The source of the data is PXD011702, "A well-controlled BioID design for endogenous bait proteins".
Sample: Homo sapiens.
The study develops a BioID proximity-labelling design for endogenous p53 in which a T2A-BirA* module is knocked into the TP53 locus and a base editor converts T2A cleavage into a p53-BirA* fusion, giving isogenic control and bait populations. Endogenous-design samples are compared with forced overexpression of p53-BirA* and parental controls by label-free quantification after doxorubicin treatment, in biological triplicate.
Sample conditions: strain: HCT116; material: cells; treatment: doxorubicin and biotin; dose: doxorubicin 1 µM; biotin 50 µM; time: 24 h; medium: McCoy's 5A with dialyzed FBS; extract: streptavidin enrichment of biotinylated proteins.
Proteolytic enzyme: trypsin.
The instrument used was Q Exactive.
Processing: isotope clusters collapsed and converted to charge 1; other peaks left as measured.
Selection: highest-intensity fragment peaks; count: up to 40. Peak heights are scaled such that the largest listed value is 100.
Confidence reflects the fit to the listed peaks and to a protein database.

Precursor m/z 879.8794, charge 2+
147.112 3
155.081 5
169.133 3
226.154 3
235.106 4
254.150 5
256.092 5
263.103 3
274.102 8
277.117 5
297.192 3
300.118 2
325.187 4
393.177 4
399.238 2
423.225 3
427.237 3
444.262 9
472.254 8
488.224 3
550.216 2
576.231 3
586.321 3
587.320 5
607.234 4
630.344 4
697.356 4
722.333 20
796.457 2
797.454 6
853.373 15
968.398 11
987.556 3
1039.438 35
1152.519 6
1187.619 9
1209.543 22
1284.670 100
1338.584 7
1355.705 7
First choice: ASDFEGIADMPSDFEK, probability 99%
Molecular formula: C76H111N17O29S; Calculated mass: 1757.7454 Da; Explained intensity: 41%; From protein: 5'-3' exoribonuclease 2 (XRN2, Q9H0D6); Protein positions: 572-587; Order not fixed by the main ion series: A1-D3, P11-D13, F14-E15
Fragment annotation:
m/z 147.112: y1
m/z 256.092: b3-H2O
m/z 274.102: b3
m/z 300.118: PSD internal
m/z 423.225: y3
m/z 550.216: b5
m/z 576.231: PSDFE internal
m/z 607.234: b6
m/z 722.333: y6
m/z 853.373: y7
m/z 968.398: y8
m/z 1039.438: y9
m/z 1152.519: y10
m/z 1209.543: y11
m/z 1338.584: y12